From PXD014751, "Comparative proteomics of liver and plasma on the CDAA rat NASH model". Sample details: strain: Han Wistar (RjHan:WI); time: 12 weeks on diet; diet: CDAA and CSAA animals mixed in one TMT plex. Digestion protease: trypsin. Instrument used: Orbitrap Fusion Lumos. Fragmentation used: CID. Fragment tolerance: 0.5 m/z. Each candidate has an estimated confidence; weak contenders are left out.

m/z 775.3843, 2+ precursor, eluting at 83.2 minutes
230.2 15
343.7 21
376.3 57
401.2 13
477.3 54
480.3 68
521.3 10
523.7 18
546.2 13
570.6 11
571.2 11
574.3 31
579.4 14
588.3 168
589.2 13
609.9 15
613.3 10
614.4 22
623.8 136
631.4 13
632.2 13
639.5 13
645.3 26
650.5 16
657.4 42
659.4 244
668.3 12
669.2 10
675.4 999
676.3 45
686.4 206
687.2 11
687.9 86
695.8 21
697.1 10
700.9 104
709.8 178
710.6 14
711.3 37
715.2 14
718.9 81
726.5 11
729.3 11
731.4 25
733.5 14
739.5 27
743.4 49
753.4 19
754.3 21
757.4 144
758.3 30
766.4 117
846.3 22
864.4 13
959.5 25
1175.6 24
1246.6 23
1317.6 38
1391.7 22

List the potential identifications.
(+229.16)-GRQDGSESEAATL [99%]

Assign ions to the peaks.
480.3 [b7++]; 588.3 [b9++]; 659.4 [b11++]; 686.4 [b4]; 687.2 [b4 iso1]; 700.9 [b12-H2O++]; 709.8 [b12++]; 743.4 [b5]; 766.4 [parent-H2O++]; 846.3 [y9-H2O]; 959.5 [b7]; 1175.6 [b9]; 1317.6 [b11]

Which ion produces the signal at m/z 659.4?
What appears at m/z 659.4 is b11++, namely the first 11 residues (GRQDGSESEAA), charge 2+.

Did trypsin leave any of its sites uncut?
The count is 1, after R2.